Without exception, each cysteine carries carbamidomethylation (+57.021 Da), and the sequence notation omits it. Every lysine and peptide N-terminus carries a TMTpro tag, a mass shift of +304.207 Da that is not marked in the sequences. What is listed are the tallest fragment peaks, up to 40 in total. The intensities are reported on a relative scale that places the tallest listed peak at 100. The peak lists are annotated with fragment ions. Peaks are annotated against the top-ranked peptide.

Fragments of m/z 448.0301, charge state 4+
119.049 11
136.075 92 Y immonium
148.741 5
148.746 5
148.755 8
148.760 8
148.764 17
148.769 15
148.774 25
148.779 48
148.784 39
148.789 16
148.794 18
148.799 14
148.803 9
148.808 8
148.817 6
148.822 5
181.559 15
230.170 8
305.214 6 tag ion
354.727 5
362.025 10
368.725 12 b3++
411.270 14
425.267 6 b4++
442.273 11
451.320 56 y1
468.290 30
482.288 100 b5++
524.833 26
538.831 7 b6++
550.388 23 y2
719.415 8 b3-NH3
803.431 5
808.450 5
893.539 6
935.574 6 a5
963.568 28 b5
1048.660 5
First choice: RFQINIYVK
How sure: very strong
Elemental formula: C72[13C]14H139N17[15N]4O19
Monoisotopic mass: 1788.0907 Da
Backbone bonds with an ion: 6 of 8
Source protein: Lysosome membrane protein 2 (SCARB2, Q14108)
Protein positions: 382-390
Order taken from the database: R1-Q3

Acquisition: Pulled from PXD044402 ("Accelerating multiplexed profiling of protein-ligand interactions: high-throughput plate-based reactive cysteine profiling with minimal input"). Sampled organism(s): Homo sapiens. Peptides were generated by digestion with trypsin. Measured on Orbitrap Eclipse (HCD).